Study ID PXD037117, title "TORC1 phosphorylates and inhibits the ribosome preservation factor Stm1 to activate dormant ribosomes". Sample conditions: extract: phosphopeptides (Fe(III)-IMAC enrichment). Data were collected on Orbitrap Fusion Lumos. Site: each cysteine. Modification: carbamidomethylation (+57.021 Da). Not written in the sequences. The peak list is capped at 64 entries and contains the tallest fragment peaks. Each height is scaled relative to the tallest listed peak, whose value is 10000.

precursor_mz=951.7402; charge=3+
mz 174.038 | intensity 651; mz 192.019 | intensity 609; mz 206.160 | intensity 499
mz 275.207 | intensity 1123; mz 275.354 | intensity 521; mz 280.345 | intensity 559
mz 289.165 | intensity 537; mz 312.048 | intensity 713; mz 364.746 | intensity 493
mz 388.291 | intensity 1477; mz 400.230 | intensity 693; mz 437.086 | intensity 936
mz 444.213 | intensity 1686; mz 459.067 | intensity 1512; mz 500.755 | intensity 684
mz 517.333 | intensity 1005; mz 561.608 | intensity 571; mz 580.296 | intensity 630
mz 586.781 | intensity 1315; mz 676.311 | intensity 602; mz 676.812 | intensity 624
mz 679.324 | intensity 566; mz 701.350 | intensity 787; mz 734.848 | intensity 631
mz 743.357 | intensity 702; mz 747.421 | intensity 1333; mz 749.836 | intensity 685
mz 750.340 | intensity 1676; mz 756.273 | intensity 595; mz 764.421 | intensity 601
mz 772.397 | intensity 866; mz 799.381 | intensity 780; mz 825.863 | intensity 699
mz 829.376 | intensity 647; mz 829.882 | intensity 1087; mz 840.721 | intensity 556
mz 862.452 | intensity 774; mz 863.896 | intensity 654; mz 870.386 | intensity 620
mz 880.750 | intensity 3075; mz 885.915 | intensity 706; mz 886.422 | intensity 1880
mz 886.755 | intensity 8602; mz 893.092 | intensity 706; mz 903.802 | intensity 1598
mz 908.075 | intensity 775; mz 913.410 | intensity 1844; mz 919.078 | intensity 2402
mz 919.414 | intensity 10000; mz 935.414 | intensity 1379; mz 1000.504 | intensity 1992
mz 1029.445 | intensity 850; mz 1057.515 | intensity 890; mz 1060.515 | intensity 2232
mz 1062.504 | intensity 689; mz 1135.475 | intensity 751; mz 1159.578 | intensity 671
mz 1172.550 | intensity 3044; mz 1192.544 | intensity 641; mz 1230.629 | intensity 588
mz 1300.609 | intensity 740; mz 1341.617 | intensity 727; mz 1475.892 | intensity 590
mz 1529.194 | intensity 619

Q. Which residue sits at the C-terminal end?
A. The residue is lysine (K).

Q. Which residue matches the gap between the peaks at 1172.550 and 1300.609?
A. The observed gap, 128.059, agrees with the residue mass of glutamine (Q), 128.059.

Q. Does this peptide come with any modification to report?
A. Yes. Modification(s): phosphorylation on S13 and phosphorylation on S17.

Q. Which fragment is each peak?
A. 275.207 y2; 388.291 y3; 517.333 y4; 747.421 y6; 862.452 y7; 1029.445 y8; 400.230 b3; 701.350 b6; 772.397 b7; 444.213 b8(2+); 1000.504 b9; 500.755 b9(2+); 1057.515 b10; 1172.550 b11; 586.781 b11(2+); 1300.609 b12; 1060.515 y9-H3PO4; 1159.578 y10-H3PO4; 580.296 y10-H3PO4(2+); 870.386 b8-NH3; 749.836 b14-H3PO4(2+); 799.381 b15-H3PO4(2+); 863.896 b16-H3PO4(2+); 919.078 prec-H3PO4(3+)

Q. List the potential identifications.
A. KRDAETADIGDQS(ph)EVES(ph)DTEELKK, confident

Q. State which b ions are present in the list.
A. b3, b6, b7, b8, b9, b10, b11 and b12.